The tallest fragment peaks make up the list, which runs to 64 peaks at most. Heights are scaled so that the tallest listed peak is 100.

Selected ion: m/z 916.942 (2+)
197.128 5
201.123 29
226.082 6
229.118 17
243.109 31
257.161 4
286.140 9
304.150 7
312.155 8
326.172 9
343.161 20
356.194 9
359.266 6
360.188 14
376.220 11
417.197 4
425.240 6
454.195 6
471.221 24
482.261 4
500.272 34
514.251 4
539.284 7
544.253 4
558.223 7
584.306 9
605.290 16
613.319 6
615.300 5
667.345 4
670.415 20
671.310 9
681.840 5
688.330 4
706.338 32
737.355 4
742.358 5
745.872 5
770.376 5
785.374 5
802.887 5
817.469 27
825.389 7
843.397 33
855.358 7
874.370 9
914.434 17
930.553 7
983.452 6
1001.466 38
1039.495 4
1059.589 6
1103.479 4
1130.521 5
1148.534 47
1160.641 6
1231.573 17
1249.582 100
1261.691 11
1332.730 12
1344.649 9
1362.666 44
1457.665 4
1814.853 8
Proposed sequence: DLNQLTFSAHTGGDTQK
Reliability: very strong, 99%
Next best: none in contention
Formula: C77H121N23O29
Theoretical neutral mass: 1831.8701 Da
Matched intensity: 66%
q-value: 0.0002
From protein: Large subunit GTPase 1 (LSG1, P53145)
Species: Saccharomyces cerevisiae
Peaks accounted for:
a2: 201.123
b2: 229.118
internal-NQ: 243.109
y2-H2O: 257.161
b3: 343.161
internal-LNQ: 356.194
y3: 376.220
b4-NH3: 454.195
b4: 471.221
b5: 584.306
y6: 605.290
b6-H2O: 667.345
y13^2: 681.840
y7-H2O: 688.330
y7: 706.338
y14-NH3^2: 737.355
y14^2: 745.872
y15^2: 802.887
y8-H2O: 825.389
y8: 843.397
y9: 914.434
y10-H2O: 983.452
y10: 1001.466
y11-H2O: 1130.521
y11: 1148.534
y12-H2O: 1231.573
y12: 1249.582
y13-H2O: 1344.649
y13: 1362.666
b14: 1457.665

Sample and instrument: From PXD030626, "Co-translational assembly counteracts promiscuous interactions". Derived from Saccharomyces cerevisiae. The sample: material: affinity pull-down eluate. The peptides come from proteins digested with trypsin. Instrument = Orbitrap Fusion Lumos. Fragment m/z values are singly charged equivalents where a charge could be assigned, and as recorded otherwise.